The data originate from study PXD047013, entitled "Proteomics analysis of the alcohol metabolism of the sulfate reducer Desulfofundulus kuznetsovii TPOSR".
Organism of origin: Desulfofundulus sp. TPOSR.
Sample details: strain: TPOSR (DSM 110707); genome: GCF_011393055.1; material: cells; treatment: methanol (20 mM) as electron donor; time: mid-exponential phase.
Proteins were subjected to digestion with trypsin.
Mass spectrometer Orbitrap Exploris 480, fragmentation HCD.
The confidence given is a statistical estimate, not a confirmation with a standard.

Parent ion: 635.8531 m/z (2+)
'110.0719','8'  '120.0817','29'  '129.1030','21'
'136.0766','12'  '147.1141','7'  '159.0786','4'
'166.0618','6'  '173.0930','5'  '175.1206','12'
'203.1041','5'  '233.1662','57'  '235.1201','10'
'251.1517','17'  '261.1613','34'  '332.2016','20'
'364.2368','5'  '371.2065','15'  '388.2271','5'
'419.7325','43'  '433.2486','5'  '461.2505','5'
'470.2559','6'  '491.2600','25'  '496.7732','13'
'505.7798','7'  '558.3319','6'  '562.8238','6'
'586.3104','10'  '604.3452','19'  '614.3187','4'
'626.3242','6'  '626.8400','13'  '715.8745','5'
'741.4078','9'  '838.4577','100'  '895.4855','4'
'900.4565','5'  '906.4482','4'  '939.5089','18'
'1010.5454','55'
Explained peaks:
- 175.1206: y1 +R
- 491.2600: y5
- 604.3452: y6 +L
- 741.4078: y7 +H
- 371.2065: y7++
- 838.4577: y8 +P
- 419.7325: y8++
- 939.5089: y9 +T
- 470.2559: y9++
- 1010.5454: y10 +A
- 505.7798: y10++
- 261.1613: b2 +FI
- 332.2016: b3 +A
- 433.2486: b4 +T
- 461.2505: y9-H2O++
- 496.7732: y10-H2O++
- 233.1662: a2
- 626.8400: precursor-H2O++
- 159.0786: internal AS
- 173.0930: internal AT
- 235.1201: internal PH
- 251.1517: internal HL
- 110.0719: immonium H
- 120.0817: immonium F
Matches:
* FIATPHLGASTR (99%)
Mods: none
Error: +6.8 ppm
Matched intensity: 83%
Bonds covered: 7 of 11
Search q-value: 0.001
Stretches of unproven order: F1-I2, G8-T11